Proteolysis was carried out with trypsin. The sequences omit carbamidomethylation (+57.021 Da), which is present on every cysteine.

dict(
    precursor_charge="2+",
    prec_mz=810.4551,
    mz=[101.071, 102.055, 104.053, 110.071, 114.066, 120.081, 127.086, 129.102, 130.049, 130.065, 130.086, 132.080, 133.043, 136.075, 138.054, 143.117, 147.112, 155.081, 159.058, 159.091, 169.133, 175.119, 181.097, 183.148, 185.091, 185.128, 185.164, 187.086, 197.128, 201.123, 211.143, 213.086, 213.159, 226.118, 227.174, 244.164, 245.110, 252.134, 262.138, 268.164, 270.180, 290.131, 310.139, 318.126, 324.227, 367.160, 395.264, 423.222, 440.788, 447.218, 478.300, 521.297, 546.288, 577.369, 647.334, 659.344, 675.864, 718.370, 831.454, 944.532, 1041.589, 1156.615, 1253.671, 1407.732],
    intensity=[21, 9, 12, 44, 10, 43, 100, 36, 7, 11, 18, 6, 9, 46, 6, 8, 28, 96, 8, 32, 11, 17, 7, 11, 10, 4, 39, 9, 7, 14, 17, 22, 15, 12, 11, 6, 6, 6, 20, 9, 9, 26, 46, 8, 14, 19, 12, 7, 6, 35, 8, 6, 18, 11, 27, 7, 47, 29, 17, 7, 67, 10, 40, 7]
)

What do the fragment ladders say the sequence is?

Precursor at m/z 810.4551 and 2+, hence neutral mass 1618.896 Da.

The y ions, taken from the C-terminus, build up from water plus a proton (19.018):
y1 147.112: +128.094 = K
y2 262.138: +115.026 = D
y4 447.218: +185.080 = a gap consistent with A + N, or G + Q
y5 546.288: +99.070 = V
y6 647.334: +101.046 = T
y7 718.370: +71.036 = A
y8 831.454: +113.084 = L/I
y9 944.532: +113.078 = L/I
y10 1041.589: +97.057 = P
y11 1156.615: +115.026 = D
y12 1253.671: +97.056 = P
y14 1407.732: +154.061 = a gap consistent with G + P
Delta (MH+ - last y): 212.17 = a gap consistent with L/I + V

b-ion ladder, read starting at the N-terminus, from a single proton (1.007):
b2 213.159: +212.152 = a gap consistent with L/I + V
b3 270.180: +57.021 = G

b 270.180 plus y 1253.671 differs from the neutral mass plus two protons by 97.06 = P

Partial sequence: <gap 212.152>GPPDPLLATV<gap 185.080>DK. Leu and Ile weigh the same, so both are written L.

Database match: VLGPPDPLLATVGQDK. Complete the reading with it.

VL weighs 212.152, for the gap of 212.152.
GQ weighs 185.080, for the gap of 185.080.
Peptide mass: 1618.893 Da (calculated).

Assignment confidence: 99%
Assigned peaks:
| m/z | ion |
|---|---|
| 1041.589 | y10 |
| 675.864 | y13++ |
| 310.139 | int. PPD |
| 1253.671 | y12 |
| 185.164 | a2 |
| 129.102 | y1-H2O |
| 447.218 | y4 |
| 718.370 | y7 |
| 147.112 | y1 |
| 647.334 | y6 |
| 101.071 | imm(Q) |
| 262.138 | y2 |
| 367.160 | int. GPPD |
| 546.288 | y5 |
| 130.086 | y1-NH3 |
| 831.454 | y8 |
| 213.159 | b2 |
| 324.227 | int. PLL |
| 395.264 | int. PLLA |
| 1156.615 | y11 |
| 268.164 | int. LGP |
| 270.180 | b3 |
| 423.222 | int. PDPL |
| 944.532 | y9 |
| 1407.732 | y14 |
| 521.297 | y10++ |
| 245.110 | y2-NH3 |
| 252.134 | int. GPP |